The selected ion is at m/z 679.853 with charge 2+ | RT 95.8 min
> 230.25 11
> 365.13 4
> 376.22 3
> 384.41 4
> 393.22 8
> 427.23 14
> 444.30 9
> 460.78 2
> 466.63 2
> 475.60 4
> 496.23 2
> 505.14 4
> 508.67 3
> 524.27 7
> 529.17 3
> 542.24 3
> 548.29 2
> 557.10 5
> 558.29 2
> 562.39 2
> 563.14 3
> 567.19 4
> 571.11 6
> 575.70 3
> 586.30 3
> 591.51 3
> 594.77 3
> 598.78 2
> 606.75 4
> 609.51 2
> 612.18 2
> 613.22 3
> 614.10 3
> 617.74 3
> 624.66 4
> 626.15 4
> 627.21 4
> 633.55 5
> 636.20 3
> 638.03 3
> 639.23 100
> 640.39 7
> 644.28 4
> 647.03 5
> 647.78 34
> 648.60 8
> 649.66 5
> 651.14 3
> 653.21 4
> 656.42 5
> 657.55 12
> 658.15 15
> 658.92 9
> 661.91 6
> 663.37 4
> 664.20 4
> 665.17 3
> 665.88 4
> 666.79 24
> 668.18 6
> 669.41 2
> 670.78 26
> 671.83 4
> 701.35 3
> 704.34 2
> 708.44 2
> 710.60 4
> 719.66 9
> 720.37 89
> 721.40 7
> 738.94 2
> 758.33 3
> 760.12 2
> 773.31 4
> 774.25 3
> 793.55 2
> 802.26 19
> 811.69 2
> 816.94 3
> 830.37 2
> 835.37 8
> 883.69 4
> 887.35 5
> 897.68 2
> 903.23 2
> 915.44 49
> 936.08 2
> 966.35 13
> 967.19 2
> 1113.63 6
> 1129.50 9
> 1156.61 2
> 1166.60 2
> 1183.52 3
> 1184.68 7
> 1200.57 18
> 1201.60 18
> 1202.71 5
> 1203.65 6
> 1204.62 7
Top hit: [TMT6plex]-YMDYLPTAR - almost certain, 99%
Theoretical neutral mass: 1357.6903 Da
Matched intensity: 48%
Cleavages seen: 7 of 8
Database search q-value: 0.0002
Order not fixed by the main ion series: P6-T7
Peak annotations: y4+ (444.30) | y6+ (720.37) | y7+ (835.37) | y8+ (966.35) | b1+ (393.22) | b2+ (524.27) | b3+ (639.23) | b4+ (802.26) | b5+ (915.44) | b7+ (1113.63) | b8+ (1184.68) | y4-NH3+ (427.23) | b8-H2O+ (1166.60) | a1+ (365.13) | a2+ (496.23) | prec-H2O++ (670.78) | b3+ isotope (640.39) | y6+ isotope (721.40) | y8+ isotope (967.19)

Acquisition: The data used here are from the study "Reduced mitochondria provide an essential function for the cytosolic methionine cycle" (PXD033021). The biological material was derived from Paratrimastix pyriformis. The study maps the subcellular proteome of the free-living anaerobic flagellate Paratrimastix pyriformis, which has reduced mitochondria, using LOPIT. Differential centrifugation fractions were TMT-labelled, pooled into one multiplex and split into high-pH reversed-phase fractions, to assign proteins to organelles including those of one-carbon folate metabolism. Experimental condition: material: cells; tmt channels: differential centrifugation subcellular fractions (LOPIT). Protein digestion was performed with trypsin. Instrument = Orbitrap Fusion; fragmentation = CID. Fragments were measured at unit resolution, so match them within 0.5 m/z.